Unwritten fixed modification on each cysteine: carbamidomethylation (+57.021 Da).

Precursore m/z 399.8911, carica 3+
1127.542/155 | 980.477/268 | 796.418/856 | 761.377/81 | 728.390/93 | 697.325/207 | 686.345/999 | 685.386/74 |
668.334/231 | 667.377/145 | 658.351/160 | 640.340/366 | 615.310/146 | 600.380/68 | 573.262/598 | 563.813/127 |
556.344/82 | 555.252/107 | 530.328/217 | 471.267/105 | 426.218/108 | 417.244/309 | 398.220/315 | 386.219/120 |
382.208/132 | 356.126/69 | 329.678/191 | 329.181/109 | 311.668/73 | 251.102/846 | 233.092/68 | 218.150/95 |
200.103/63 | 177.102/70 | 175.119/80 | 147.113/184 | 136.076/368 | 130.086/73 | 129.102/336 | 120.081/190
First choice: AS[Dehydrated]REEILAQAK (prob. 0.25) / ASREE[Dehydrated]ILAQAK (prob. 0.20) / ASRE[Dehydrated]EILAQAK (prob. 0.20)
Measured neutral mass: 1196.651 Da
Labelled peaks (first sequence): 129.10 = y1-H2O, 130.09 = y1-NH3, 147.11 = y1, 218.15 = y2, 329.18 = y3-NH3, 382.21 = b7-H2O++, 417.24 = y4, 530.33 = y5, 555.25 = b5, 563.81 = y10++, 640.34 = a6, 668.33 = b6

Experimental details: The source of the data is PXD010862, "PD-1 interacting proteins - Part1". Sampled organism(s): Mus musculus. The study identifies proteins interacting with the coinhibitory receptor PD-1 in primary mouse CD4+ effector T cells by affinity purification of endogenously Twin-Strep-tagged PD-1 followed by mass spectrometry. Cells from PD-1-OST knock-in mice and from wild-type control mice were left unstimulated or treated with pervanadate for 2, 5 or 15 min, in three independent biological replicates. The sample: material: CD4+ effector T cells; extract: Strep-Tactin affinity purification of PD-1 complexes. Enzyme used for proteolysis: trypsin. The instrument in this experiment was Orbitrap Fusion Lumos. These are deconvoluted peaks, so an ion of higher charge, the precursor included, can appear at its 1+ m/z.